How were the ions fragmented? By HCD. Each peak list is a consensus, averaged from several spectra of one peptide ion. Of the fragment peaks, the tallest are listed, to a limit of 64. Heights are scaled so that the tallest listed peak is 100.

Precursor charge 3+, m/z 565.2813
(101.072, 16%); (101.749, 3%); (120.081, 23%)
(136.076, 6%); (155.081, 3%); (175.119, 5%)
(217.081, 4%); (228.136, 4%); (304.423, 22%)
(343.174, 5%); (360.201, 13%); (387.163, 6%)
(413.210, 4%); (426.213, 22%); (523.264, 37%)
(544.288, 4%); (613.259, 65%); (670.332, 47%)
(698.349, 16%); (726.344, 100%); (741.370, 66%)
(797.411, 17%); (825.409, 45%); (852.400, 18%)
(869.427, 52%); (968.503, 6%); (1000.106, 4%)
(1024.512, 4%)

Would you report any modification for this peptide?
No, nothing to report.

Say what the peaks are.
m/z 726.344: b6
m/z 741.370: y6
m/z 613.259: b5
m/z 869.427: y7
m/z 670.332: y5
m/z 825.409: b7
m/z 523.264: y4
m/z 120.081: Imm-F
m/z 852.400: y7-17
m/z 797.411: a7
m/z 698.349: a6
m/z 101.072: Imm-Q
m/z 360.201: y3
m/z 387.163: b3
m/z 136.076: Imm-Y
m/z 968.503: y8
m/z 175.119: y1
m/z 343.174: y3-17
m/z 1024.512: b9
m/z 228.136: internal VQ
m/z 413.210: b7^2+

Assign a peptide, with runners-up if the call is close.
DRDPELVQAFYNAR
How sure: 0.99

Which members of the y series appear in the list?
y1, y3, y4, y5, y6, y7 and y8.

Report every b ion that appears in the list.
b3, b5, b6, b7 and b9.

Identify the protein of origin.
NAD-dependent protein deacylase (cobB, P75960), residues 82 to 95.

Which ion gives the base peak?
The ion b6 gives the peak at m/z 726.344; it corresponds to the first 6 residues (DRDPEL), charge 1+.